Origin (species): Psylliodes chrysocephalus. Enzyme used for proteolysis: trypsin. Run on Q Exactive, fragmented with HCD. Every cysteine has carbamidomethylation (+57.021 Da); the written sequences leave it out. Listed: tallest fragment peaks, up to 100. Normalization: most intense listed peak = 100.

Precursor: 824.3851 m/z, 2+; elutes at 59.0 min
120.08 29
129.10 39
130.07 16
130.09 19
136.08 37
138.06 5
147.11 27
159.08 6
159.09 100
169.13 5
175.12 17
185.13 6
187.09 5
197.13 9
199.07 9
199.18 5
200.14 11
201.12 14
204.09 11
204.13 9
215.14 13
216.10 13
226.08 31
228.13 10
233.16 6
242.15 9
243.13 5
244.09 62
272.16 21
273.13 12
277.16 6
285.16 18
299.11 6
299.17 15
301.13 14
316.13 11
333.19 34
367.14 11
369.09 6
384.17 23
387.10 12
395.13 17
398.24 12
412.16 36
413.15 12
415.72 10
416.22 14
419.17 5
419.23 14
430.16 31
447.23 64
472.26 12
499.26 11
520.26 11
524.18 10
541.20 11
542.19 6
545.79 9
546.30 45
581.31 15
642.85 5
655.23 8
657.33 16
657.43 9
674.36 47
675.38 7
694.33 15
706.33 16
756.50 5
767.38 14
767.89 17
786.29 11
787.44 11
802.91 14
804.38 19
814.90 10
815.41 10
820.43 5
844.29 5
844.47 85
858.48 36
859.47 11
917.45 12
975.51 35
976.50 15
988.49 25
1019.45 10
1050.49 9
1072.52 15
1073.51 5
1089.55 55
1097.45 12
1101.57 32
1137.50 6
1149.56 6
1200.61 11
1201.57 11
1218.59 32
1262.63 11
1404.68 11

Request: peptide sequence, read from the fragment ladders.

Since the precursor at m/z 824.3851 has charge 2+, its neutral mass is 1646.756 Da.

y ladder, read from the C-terminal end, beginning with water plus a proton (19.018):
y1 147.11: +128.09 = K
y2 333.19: +186.08 = W
y3 447.23: +114.04 = N
y4 546.30: +99.07 = V
y5 674.36: +128.06 = Q
y6 787.44: +113.08 = L/I
y7 844.47: +57.03 = G
y8 975.51: +131.04 = M
y9 1089.55: +114.04 = N
y10 1218.59: +129.04 = E
y11 1404.68: +186.09 = W
From the end of the y ladder to the whole peptide (MH+): 243.08 = possibly D + Q, or E + N, or G + W (order not shown)

Result: {243.08}WENMGLQVNWK, incomplete where a mass is shown. Any L could be I.

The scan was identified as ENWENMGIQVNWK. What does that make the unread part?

The gap of 243.08 is EN, calculated 243.086.
Total: 1646.751 Da calculated, 1646.756 Da from the precursor.

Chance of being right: 99%
Peak identities: 129.10 y1-H2O; 130.09 y1-NH3; 147.11 y1; 159.09 immonium W; 200.14 internal-QV-CO; 216.10 a2; 226.08 b2-H2O; 228.13 internal-QV; 242.15 internal-IQ; 244.09 b2; 273.13 internal-NW-CO; 299.17 internal-GIQ; 301.13 internal-NW; 316.13 internal-WE; 333.19 y2; 398.24 internal-GIQV; 412.16 b3-H2O; 413.15 b3-NH3; 447.23 y3; 541.20 b4-H2O; 542.19 b4-NH3; 546.30 y4; 657.33 y5-NH3; 674.36 y5; 694.33 y11-NH3^2; 786.29 b6-H2O; 787.44 y6; 844.29 b7-NH3; 844.47 y7; 975.51 y8; 1072.52 y9-NH3; 1089.55 y9; 1201.57 y10-NH3; 1218.59 y10; 1404.68 y11